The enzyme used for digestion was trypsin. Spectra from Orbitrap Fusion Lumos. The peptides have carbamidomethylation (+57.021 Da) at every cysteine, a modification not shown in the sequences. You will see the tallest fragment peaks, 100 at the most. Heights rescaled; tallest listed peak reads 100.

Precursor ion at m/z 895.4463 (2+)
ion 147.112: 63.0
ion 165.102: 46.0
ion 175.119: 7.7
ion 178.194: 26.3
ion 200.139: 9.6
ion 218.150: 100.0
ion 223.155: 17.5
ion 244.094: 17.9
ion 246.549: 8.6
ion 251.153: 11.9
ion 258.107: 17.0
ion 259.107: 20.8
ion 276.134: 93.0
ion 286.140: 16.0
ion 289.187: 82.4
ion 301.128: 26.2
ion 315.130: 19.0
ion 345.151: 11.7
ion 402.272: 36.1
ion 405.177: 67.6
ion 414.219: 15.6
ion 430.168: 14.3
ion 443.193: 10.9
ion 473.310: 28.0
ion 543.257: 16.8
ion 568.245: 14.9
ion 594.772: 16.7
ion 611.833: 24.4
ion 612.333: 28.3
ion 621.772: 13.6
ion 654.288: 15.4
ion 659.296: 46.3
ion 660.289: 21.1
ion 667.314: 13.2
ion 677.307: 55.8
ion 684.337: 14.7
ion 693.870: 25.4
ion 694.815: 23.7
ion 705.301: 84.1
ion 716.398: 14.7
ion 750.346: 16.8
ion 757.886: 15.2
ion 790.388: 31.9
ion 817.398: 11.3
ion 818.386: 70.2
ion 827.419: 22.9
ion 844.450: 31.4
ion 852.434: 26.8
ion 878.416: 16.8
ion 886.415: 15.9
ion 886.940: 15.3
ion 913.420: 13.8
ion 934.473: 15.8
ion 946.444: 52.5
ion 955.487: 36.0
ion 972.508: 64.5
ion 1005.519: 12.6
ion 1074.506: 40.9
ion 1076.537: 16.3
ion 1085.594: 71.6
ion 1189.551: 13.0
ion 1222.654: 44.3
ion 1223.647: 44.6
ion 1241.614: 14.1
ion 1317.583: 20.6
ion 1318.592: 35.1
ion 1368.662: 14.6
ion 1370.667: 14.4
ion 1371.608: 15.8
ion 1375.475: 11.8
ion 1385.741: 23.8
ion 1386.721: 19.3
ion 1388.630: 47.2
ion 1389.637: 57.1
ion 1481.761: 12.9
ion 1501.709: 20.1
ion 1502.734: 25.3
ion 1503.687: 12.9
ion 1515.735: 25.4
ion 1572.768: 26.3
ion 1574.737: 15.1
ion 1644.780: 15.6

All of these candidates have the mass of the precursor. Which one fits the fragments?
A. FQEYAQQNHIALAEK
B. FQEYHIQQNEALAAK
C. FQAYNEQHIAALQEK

B fits best.

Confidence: very strong, 99%
Assigned peaks:
y1: 147.112
y2-H2O: 200.139
y2: 218.150
internal HI-CO: 223.155
internal NE: 244.094
internal HI: 251.153
internal QE: 258.107
b2-NH3: 259.107
b2: 276.134
y3: 289.187
internal YH: 301.128
internal NEA: 315.130
y4: 402.272
b3: 405.177
y8-NH3++: 414.219
internal QNEA: 443.193
y5: 473.310
internal EYHI: 543.257
b4: 568.245
b9++: 594.772
y11++: 611.833
y11++ 13C: 612.333
b10++: 659.296
a5: 677.307
b11++: 694.815
b5: 705.301
y7: 716.398
y13++: 757.886
a6: 790.388
b6: 818.386
y8-NH3: 827.419
y8: 844.450
p-NH3++: 886.940
b7: 946.444
y9-NH3: 955.487
y9: 972.508
b8: 1074.506
y10: 1085.594
y11: 1222.654
y11 13C: 1223.647
b10: 1317.583
b11-NH3: 1371.608
y12: 1385.741
b11: 1388.630
b11 13C: 1389.637
b12: 1501.709
b13: 1572.768